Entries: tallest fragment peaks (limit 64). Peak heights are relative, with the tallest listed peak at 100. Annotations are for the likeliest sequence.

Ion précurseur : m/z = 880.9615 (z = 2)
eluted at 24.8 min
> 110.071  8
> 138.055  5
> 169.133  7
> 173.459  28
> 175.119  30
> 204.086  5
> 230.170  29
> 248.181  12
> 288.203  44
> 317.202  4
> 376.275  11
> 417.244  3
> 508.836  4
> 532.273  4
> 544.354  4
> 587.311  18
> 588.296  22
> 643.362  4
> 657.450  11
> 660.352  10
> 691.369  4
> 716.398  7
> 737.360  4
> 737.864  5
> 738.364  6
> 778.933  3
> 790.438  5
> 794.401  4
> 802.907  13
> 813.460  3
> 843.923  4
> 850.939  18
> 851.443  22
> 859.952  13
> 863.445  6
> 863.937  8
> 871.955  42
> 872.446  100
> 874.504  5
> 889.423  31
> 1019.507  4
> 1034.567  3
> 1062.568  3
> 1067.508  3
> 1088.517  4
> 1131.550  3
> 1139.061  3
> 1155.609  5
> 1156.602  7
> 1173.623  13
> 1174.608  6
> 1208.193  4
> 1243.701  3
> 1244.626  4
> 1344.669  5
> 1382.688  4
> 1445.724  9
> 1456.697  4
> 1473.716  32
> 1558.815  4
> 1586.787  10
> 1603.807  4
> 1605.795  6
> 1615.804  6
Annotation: [(175.119, "y1+ +R"), (288.203, "y2+ +I"), (417.244, "y3+ +E"), (716.398, "y6+ +EVA"), (1173.623, "y10+"), (587.311, "y10++"), (737.864, "y12++ +WD"), (588.296, "b3+ +(tmt)-GWD"), (889.423, "b6+ +SVD"), (1344.669, "b10+"), (1473.716, "b11+ +E"), (737.360, "b11++"), (1586.787, "b12+ +I"), (1155.609, "y10-H2O+"), (1156.602, "y10-NH3+"), (1456.697, "b11-NH3+"), (1445.724, "a11+"), (871.955, "parent-H2O++"), (872.446, "parent-NH3++"), (230.170, "tag ion"), (738.364, "y12++ 13C")]
Proposed peptide: (tmt)-GWDSVDREVAEIR
Confidence in the match: 0.99
Modified residues: a TMT 6/10/11-plex tag on the N-terminus
Chemical formula: C73[13C]4H122N21[15N]O25
Calculated mass: 1759.9056 Da
Explained intensity: 59%
Cleavages seen: 7 of 12
Protein: Solute carrier family 2, facilitated glucose transporter member 5 (SLC2A5, P22732)
Position in protein: 239-251
Taxon: Homo sapiens
Order not shown by the fragments: W2-D3, S4-D6, E8-A10

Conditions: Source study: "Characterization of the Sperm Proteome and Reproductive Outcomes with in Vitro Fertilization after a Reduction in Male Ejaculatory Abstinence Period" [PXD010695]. organism=Homo sapiens. Experimental condition: material: sperm from semen; clinical group: normal. The peptides result from digestion with trypsin. Acquisition: HCD on Orbitrap Fusion.